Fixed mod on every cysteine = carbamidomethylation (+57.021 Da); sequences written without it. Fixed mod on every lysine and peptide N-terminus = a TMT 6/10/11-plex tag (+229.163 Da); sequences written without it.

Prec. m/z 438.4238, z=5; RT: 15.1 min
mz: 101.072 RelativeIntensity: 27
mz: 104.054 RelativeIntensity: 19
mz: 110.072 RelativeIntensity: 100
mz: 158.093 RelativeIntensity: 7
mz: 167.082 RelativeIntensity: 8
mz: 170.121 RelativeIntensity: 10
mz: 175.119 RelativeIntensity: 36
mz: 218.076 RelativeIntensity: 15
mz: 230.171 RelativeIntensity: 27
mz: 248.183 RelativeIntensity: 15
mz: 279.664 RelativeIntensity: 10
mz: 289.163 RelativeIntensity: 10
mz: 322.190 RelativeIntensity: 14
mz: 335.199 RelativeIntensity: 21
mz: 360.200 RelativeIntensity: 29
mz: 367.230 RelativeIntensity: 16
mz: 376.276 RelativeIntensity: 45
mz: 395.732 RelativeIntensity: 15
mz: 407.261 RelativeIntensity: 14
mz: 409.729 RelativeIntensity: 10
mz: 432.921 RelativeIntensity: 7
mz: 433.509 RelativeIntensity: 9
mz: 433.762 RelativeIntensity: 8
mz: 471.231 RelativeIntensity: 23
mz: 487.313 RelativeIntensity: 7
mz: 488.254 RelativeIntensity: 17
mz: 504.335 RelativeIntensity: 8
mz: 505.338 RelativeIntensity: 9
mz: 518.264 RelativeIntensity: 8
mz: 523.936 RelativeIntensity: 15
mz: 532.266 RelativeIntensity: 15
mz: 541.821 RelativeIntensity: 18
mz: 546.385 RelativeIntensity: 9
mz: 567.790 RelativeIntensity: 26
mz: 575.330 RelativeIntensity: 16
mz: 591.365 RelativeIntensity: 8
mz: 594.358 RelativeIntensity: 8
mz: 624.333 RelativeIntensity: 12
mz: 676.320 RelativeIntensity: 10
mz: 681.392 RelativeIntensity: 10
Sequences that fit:
- HLNSHMNALHQGMQANR (prob. 99%)
Formula: C87[13C]4H147N32[15N]O26S2; Calculated mass: 2187.0741 Da; Precursor mass error: +3.9 ppm; Matched intensity: 59%; Cleavages seen: 13 of 16; Precursor neutral mass: 2187.083 Da; Order not fixed by the main ion series: L2-N3, M6-N7, H10-Q11
Peak assignments:
175.12	y1
289.16	y2
360.20	y3
488.25	y4
676.32	y6
367.23	b1
594.36	b3
681.39	b4
409.73	b5++
532.27	b7++
567.79	b8++
624.33	b9++
523.94	b12+++
158.09	y1-NH3
322.19	int(ALH)
101.07	Imm-Q
104.05	Imm-M
110.07	Imm-H
230.17	whole tag

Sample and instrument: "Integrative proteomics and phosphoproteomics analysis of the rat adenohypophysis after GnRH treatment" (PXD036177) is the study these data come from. This one is from Rattus norvegicus. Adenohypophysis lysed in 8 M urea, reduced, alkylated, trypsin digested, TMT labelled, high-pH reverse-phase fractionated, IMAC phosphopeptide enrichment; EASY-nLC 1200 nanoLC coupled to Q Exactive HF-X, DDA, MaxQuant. The sample: material: adenohypophysis; multiplexed conditions: negative control and GnRH (gonadorelin) treated. For digestion, trypsin was used. Frag. method: HCD.